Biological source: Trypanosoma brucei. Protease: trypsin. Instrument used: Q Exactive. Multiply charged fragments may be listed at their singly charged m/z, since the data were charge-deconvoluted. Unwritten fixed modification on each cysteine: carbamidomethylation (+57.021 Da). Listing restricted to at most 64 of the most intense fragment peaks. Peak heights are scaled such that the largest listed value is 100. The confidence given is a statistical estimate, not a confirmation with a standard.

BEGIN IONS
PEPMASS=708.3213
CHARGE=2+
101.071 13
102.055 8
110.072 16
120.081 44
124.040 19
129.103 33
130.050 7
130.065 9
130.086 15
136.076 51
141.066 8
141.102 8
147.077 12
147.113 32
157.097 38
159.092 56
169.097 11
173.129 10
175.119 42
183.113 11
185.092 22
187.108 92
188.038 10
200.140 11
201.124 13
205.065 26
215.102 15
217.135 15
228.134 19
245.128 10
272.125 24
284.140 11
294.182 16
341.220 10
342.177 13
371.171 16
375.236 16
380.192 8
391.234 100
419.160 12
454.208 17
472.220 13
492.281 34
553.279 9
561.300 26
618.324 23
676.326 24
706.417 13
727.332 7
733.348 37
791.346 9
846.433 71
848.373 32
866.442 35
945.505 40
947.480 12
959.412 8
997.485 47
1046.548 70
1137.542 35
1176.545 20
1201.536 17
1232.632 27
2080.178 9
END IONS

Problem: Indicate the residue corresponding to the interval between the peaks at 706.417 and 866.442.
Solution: Measured gap 160.025 versus residue mass 160.031: a match to cysteine (C) with carbamidomethylation.

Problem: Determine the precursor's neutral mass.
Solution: 1414.628 Da, obtained as 2 × (m/z − 1.00728).

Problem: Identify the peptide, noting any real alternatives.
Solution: DVGM(ox)MCTLTPFK
Certainty: confident
Runners-up: nothing close

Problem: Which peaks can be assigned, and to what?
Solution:
imm F: 120.08
y1-18: 129.10
y1-17: 130.09
y1: 147.11
a2: 187.11
b2: 215.10
b3: 272.13
y2: 294.18
y3: 391.23
b4: 419.16
y4: 492.28
prec-64^2: 676.33
y6: 706.42
y7: 866.44
y8: 997.49
y10-64: 1137.54
y10: 1201.54

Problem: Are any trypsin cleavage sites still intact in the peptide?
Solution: There are none.